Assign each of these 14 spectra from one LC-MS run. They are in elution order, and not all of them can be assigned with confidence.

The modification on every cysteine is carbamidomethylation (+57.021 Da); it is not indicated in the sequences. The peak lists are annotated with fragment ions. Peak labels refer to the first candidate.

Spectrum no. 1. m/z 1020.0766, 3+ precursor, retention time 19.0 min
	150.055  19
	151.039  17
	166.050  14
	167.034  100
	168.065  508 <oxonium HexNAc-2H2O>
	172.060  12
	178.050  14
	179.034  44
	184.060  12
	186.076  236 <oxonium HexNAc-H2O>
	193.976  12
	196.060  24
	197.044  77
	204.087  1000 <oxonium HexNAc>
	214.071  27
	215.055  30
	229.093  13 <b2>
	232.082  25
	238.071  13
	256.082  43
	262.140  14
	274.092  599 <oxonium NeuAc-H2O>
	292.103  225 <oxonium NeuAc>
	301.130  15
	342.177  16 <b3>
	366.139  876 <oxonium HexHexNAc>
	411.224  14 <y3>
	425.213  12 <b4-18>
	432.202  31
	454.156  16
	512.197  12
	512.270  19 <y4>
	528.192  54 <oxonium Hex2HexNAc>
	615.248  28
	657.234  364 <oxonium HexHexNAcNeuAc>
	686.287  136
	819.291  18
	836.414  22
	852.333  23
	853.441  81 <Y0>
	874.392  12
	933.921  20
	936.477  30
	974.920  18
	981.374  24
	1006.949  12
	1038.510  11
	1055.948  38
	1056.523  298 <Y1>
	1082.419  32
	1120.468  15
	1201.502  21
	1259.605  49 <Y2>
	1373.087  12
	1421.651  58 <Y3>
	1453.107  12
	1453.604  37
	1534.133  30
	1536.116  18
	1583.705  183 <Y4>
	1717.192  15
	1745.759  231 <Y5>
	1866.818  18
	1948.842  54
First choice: NNLTTYK, glycosylated (about 2205 Da of glycan, composition uncertain)
Estimated confidence: 90%
Neutral mass: 3057.208 Da

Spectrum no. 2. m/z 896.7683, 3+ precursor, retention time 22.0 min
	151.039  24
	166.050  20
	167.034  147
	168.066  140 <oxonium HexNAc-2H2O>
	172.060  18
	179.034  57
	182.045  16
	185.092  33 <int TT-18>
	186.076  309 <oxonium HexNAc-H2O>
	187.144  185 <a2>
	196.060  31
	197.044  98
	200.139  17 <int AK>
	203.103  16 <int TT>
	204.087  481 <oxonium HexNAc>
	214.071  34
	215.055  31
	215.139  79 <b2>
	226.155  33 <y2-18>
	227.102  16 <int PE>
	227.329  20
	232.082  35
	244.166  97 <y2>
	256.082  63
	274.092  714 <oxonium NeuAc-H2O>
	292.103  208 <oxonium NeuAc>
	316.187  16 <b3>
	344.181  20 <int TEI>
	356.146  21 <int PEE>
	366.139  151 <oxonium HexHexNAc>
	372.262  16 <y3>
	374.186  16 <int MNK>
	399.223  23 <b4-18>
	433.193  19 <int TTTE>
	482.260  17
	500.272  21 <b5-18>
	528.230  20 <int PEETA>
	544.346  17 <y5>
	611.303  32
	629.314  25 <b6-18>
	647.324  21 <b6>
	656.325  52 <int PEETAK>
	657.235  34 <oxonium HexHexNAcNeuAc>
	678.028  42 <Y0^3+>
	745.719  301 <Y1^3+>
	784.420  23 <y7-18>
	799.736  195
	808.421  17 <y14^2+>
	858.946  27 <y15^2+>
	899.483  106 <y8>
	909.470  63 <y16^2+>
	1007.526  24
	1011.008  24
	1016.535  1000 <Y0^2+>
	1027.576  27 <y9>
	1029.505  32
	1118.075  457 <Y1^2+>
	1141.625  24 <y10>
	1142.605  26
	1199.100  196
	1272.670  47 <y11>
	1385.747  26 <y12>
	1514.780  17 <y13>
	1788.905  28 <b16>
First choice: TITTTEIMNKPEETAKPK, carrying O-linked sugar of composition HexNAc1Hex1NeuAc1 (+656.228 Da) at an undetermined site
Estimated confidence: 90%
Neutral mass: 2687.283 Da

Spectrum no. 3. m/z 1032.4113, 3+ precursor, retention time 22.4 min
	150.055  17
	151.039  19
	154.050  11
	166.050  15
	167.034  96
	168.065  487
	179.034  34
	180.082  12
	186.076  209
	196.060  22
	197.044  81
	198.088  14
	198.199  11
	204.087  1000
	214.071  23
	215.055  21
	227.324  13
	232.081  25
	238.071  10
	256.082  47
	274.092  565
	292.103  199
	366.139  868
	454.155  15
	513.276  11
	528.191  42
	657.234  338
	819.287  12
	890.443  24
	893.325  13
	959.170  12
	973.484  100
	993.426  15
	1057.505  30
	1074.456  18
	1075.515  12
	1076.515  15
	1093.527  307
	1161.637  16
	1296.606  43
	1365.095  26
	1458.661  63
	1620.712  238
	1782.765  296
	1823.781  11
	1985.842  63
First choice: no reliable match
Neutral mass: 3094.212 Da

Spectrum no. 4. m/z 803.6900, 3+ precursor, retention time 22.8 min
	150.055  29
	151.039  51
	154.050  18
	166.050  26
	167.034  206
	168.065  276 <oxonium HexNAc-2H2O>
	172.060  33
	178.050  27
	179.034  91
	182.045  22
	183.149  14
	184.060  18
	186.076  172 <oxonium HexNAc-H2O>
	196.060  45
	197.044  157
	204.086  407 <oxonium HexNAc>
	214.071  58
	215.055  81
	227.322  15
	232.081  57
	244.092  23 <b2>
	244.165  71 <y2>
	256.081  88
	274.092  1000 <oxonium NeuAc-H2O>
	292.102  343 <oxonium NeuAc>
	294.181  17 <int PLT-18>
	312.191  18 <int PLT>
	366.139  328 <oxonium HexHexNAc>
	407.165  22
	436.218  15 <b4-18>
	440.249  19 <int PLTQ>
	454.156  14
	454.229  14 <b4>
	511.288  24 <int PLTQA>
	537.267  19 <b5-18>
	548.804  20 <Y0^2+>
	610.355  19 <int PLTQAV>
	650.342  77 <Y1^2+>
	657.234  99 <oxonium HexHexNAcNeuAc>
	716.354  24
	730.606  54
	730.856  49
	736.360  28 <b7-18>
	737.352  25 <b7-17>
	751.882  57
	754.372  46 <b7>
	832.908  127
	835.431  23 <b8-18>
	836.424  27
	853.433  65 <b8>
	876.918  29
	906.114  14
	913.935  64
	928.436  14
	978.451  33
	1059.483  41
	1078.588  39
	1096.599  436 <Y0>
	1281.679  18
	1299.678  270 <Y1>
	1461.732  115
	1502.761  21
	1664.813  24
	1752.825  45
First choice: ENPLT[+1312.4552]QAVPK
Estimated confidence: 90%
Calculated monoisotopic mass: 2408.0477 Da
Share of listed intensity explained: 67%
Neutral mass: 2408.048 Da

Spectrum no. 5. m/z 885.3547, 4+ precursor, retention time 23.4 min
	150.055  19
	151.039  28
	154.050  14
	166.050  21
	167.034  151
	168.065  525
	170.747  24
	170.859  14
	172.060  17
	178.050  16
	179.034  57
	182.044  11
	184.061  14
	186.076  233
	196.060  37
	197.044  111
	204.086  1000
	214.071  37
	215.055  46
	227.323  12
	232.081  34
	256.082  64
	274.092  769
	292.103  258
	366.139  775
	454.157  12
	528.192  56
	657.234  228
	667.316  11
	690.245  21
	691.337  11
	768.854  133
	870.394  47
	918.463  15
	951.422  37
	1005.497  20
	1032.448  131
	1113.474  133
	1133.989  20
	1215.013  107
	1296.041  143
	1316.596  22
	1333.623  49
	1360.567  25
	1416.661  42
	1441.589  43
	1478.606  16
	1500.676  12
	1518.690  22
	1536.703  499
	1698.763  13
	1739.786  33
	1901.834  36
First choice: unknown
Neutral mass: 3537.390 Da

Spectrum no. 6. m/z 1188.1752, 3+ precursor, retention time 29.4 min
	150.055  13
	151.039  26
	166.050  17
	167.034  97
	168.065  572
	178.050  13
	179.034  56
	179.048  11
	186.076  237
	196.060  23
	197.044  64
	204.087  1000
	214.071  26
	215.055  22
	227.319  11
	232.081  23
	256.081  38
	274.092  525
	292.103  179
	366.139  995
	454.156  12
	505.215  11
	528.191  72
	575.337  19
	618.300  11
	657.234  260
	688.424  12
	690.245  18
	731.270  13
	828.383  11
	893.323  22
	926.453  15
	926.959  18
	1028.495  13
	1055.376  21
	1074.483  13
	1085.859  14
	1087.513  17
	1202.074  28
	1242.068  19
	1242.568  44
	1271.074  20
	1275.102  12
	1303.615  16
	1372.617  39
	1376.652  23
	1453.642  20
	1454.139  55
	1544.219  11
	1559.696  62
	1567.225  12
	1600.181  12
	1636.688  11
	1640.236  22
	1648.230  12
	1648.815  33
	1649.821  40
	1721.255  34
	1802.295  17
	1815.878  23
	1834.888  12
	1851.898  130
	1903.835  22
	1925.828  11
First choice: none found
Neutral mass: 3561.504 Da

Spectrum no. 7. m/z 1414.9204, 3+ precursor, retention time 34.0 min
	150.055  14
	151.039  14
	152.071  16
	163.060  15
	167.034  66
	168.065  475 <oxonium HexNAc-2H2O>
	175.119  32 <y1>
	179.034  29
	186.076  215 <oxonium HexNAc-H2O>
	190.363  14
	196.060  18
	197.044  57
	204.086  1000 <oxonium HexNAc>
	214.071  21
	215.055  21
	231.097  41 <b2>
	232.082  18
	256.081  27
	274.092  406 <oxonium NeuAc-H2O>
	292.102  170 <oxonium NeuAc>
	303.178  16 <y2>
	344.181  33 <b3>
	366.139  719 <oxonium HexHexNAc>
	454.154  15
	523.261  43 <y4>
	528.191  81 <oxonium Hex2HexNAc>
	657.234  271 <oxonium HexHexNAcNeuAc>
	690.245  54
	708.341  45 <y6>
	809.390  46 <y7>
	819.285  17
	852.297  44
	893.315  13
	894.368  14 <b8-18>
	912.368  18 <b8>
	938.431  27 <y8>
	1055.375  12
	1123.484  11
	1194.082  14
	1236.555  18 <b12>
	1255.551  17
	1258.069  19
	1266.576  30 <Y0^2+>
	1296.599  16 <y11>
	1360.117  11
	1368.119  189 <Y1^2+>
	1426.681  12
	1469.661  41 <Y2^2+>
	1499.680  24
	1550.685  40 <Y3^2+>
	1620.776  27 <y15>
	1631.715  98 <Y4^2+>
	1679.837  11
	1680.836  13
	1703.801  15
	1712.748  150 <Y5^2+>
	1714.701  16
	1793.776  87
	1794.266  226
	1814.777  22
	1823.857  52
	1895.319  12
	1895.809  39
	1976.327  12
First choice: TELFSSSCPGGIMLN[+1710.5977]ETGQGYQR
Estimated confidence: 90%
Calculated monoisotopic mass: 4241.7397 Da
Share of listed intensity explained: 80%
Neutral mass: 4241.739 Da

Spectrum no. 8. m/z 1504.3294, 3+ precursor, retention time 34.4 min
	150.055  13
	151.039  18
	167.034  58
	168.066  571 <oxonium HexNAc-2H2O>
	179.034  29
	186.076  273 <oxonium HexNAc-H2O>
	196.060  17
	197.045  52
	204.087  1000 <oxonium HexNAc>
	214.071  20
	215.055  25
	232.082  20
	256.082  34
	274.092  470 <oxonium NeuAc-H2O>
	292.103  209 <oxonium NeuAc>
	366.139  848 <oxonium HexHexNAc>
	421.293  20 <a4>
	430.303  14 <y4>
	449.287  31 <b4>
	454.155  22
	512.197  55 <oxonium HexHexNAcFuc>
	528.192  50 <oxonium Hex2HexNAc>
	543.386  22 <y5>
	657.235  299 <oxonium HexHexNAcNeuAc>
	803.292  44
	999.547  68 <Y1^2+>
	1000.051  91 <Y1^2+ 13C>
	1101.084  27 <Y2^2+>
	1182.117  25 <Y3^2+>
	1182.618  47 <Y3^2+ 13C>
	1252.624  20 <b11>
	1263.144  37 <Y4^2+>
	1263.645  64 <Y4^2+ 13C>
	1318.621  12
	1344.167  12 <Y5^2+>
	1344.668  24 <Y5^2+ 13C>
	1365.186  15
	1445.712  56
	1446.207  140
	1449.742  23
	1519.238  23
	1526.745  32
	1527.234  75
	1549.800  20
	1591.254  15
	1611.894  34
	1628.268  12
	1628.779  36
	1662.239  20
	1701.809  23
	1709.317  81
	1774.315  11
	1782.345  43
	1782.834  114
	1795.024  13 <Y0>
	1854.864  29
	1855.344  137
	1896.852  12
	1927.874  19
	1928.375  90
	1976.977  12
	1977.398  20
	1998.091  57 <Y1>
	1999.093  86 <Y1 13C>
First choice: VVLHPN[+2715.9626]YSQVDIGLIK
Estimated confidence: 90%
Calculated monoisotopic mass: 4509.9665 Da
Share of listed intensity explained: 75%
Neutral mass: 4509.966 Da

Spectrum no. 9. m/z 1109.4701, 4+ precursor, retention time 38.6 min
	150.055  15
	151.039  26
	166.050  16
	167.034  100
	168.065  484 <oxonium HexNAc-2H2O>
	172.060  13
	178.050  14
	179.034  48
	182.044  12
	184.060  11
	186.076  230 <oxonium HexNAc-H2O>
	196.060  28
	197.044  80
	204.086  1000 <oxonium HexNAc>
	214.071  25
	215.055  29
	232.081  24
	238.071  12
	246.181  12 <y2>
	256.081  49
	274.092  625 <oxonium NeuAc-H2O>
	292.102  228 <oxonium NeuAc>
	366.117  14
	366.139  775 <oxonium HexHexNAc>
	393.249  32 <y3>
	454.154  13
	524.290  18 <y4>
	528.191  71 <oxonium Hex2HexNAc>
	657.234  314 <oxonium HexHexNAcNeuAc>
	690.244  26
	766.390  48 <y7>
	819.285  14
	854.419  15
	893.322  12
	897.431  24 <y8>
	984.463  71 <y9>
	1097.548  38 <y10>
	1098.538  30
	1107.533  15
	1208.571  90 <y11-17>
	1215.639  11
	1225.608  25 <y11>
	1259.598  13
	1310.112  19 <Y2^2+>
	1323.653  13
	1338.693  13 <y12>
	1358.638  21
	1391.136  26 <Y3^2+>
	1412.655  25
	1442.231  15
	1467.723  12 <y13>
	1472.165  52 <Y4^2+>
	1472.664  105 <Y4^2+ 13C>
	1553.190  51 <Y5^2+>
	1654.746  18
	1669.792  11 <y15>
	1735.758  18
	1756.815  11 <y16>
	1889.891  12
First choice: TLNQSSDELQLSMGNAMFVK with an N-glycan of about 2222 Da, composition not settled
Estimated confidence: 90%
Neutral mass: 4433.851 Da

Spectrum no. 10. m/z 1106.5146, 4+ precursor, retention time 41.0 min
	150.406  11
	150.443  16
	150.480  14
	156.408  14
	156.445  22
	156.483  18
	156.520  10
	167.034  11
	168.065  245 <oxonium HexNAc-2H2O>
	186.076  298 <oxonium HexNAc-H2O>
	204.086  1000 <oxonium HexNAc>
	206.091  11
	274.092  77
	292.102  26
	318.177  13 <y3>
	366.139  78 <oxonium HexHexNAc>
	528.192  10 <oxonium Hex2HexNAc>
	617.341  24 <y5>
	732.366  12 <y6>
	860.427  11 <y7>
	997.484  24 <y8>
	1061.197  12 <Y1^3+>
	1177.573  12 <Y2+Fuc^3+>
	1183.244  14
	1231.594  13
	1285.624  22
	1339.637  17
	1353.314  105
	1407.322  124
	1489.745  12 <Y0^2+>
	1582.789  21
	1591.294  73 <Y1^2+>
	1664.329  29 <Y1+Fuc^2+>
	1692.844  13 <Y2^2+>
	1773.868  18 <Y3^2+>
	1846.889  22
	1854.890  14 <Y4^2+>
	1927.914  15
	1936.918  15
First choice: EEQYNSTYRVVSVLTVLHQDWLNGK with an N-glycan of about 1445 Da, composition not settled
Estimated confidence: 90%
Neutral mass: 4422.029 Da

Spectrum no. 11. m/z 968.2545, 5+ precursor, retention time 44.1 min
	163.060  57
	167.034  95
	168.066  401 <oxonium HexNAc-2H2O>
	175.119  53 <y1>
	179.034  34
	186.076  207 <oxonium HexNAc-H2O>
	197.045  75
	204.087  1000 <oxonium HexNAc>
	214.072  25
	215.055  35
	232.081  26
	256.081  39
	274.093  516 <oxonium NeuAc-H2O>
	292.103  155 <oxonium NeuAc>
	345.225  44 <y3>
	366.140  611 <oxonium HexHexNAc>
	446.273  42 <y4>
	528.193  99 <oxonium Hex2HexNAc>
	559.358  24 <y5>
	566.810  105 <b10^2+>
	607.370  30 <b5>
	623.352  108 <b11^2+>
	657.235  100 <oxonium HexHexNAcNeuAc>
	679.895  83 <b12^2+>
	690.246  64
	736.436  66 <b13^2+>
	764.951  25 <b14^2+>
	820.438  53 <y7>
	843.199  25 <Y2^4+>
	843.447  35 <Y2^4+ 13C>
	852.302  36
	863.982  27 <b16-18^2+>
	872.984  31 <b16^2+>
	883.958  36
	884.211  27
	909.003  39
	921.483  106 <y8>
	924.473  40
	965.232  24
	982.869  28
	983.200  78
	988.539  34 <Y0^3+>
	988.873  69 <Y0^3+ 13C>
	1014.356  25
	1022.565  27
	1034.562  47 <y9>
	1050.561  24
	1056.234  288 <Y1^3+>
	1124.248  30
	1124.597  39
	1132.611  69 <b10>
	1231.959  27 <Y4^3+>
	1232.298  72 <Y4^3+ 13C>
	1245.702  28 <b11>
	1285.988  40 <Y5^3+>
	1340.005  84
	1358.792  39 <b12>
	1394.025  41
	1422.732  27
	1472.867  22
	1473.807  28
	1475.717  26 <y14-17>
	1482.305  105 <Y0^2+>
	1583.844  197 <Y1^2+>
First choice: LSLHRPALEDLLLGSEAN[+1872.6505]LTCTLTGLR picked at isotope +1
Estimated confidence: 90%
Calculated monoisotopic mass: 4835.2415 Da
Share of listed intensity explained: 82%
Neutral mass: 4836.236 Da (M+1 peak)

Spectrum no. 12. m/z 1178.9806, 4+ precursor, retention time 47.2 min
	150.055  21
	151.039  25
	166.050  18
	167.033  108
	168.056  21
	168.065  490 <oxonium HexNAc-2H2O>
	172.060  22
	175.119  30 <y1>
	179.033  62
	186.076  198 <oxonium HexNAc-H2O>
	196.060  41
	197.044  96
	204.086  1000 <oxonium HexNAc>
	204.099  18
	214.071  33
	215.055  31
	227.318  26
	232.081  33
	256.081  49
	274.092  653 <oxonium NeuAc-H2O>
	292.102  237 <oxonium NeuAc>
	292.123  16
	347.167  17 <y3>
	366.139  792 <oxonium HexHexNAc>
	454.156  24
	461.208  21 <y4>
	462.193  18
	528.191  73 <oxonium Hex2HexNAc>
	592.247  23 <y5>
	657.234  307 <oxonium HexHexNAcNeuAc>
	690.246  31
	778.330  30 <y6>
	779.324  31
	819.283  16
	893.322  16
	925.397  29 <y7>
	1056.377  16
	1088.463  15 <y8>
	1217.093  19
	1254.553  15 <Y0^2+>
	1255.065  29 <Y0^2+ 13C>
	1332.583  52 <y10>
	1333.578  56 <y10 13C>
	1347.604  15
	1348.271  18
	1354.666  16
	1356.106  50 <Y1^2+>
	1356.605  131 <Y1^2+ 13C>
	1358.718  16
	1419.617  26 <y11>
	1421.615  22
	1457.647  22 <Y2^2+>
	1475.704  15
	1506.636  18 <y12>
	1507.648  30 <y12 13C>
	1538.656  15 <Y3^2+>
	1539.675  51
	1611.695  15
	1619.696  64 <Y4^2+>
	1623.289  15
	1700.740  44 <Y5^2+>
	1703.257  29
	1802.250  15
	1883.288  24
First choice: QLEEFLN[+2204.7724]QSSPFYFWMNGDR
Estimated confidence: 90%
Calculated monoisotopic mass: 4711.8940 Da
Share of listed intensity explained: 81%
Neutral mass: 4711.893 Da

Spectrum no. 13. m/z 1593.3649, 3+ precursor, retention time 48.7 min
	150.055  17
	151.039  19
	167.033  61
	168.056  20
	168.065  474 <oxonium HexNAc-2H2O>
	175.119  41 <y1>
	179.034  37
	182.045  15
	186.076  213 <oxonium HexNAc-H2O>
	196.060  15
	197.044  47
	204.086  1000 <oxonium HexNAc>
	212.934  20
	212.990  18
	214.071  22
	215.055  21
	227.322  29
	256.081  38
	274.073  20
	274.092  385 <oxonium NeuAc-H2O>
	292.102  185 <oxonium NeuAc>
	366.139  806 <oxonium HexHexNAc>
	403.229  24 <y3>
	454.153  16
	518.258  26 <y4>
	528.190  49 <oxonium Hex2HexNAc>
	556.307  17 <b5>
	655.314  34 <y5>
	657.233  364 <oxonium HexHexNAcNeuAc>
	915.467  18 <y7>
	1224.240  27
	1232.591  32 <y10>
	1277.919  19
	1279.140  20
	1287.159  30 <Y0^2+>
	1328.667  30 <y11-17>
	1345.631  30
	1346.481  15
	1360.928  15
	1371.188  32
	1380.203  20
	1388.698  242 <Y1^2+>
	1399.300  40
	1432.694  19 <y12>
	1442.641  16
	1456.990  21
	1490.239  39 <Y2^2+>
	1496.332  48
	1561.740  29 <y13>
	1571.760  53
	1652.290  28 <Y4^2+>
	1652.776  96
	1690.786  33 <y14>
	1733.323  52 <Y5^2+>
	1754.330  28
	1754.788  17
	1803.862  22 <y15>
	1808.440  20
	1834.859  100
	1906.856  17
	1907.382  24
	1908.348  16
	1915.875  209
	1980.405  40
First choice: VTQN[+2204.7724]LTLIEESLTSEFIHDIDR
Estimated confidence: 90%
Calculated monoisotopic mass: 4777.0745 Da
Share of listed intensity explained: 76%
Neutral mass: 4777.073 Da

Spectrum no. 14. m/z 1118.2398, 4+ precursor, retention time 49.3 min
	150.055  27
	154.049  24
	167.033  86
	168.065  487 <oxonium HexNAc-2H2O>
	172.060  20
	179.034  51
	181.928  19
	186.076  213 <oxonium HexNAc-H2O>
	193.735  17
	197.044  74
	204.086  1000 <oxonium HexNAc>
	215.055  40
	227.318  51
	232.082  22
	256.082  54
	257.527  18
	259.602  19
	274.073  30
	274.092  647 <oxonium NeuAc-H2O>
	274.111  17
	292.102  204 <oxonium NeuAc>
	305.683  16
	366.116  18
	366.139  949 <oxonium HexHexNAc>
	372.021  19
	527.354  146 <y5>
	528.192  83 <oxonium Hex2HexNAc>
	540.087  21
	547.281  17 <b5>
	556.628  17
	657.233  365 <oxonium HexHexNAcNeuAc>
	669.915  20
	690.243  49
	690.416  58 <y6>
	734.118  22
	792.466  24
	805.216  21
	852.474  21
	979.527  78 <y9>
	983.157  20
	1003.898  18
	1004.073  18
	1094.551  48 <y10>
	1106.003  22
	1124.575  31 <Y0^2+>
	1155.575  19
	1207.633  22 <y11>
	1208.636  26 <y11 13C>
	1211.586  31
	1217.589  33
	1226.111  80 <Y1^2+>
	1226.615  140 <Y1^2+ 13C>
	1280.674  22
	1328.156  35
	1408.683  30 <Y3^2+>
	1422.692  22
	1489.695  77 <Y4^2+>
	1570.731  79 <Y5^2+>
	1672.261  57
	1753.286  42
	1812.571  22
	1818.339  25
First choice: AFITNFSM[+15.9949]IIDGMTYPGIIK plus an N-glycan near 2222 Da; its composition is open
Estimated confidence: 90%
Neutral mass: 4468.930 Da

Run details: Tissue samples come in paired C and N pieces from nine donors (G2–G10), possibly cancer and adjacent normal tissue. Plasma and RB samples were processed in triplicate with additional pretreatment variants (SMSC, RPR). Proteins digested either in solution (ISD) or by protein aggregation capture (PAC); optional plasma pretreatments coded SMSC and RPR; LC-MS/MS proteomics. For digestion, trypsin was used. The data were collected using HCD fragmentation.